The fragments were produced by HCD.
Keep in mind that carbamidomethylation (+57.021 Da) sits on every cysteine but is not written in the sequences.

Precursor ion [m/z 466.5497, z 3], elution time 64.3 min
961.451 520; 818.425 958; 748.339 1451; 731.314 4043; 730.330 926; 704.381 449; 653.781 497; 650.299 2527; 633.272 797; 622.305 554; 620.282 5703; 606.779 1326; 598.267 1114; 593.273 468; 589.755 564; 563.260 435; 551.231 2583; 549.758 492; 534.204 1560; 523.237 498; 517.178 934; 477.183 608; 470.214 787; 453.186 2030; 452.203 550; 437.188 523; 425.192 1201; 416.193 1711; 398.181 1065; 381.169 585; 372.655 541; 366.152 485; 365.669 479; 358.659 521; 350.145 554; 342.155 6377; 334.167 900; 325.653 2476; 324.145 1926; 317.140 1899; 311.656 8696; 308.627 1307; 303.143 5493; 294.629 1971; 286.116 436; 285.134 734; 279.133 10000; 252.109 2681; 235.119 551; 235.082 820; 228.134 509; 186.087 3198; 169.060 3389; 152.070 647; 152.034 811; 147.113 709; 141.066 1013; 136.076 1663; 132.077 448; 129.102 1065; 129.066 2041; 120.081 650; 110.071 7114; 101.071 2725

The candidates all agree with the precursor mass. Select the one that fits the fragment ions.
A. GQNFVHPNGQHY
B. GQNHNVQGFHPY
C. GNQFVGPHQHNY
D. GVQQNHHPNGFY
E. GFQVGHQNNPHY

The answer is B, GQNHNVQGFHPY. Totals of matched b and y ions: 3 for A, 13 for B, 2 for C, 0 for D and 1 for E.

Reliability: firm, 99%
Peak annotations:
* 101.071 = Imm-Q
* 110.071 = Imm-H
* 120.081 = Imm-F
* 136.076 = Imm-Y
* 169.060 = b2-NH3
* 186.087 = b2
* 228.134 = int. VQ
* 235.119 = int. HP
* 252.109 = int. NH
* 279.133 = y2
* 285.134 = int. FH
* 317.140 = b6-NH3++
* 325.653 = b6++
* 342.155 = int. GFH
* 366.152 = int. NHN
* 381.169 = b7-NH3++
* 398.181 = y3-H2O
* 416.193 = y3
* 437.188 = b4
* 470.214 = int. QGFH
* 523.237 = a5
* 534.204 = b5-NH3
* 549.758 = y9++
* 551.231 = b5
* 563.260 = y4
* 598.267 = y10-NH3++
* 606.779 = y10++
* 620.282 = y5
* 622.305 = a6
* 633.272 = b6-NH3
* 650.299 = b6
* 731.314 = y6-NH3
* 748.339 = y6
* 961.451 = y8